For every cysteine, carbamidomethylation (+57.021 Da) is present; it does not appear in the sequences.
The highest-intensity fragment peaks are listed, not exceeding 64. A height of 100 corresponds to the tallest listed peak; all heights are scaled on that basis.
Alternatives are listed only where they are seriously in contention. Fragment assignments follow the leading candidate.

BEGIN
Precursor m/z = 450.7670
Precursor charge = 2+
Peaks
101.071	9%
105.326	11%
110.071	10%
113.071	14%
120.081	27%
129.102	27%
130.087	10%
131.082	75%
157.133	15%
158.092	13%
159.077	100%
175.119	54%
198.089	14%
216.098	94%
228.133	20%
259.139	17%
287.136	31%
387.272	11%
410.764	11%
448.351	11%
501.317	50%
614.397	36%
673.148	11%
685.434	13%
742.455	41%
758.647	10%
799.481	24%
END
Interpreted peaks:
- y1, 175.119
- y3, 387.272
- y4, 501.317
- y5, 614.397
- y6, 685.434
- y7, 742.455
- y8, 799.481
- b2, 159.077
- b3, 216.098
- b4, 287.136
- y1-NH3, 158.092
- b3-H2O, 198.089
- a2, 131.082
- a4, 259.139
- int. IN, 228.133
Putative peptide: TGGAINLVR, secure
Modifications: none; Elemental formula: C38H69N13O12; Cleavages seen: 7 of 8; Source protein: Outer membrane receptor, TonB dependent (fhuE, Q0K0L0); Stretches of unproven order: L7-V8

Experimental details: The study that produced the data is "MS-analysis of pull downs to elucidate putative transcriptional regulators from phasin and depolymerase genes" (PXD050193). The origin of the sample is Cupriavidus necator H16. Sample details: strain: Re2058/pCB113 (derived from H16); material: promoter pull-down eluate from crude protein extract; medium: mineral salts medium with canola oil and urea; treatment: promoter DNA pull-down. The digest was prepared with trypsin. Note that the instrument was Q Exactive HF. Fragments with a clear isotope pattern were recalculated as singly charged ions.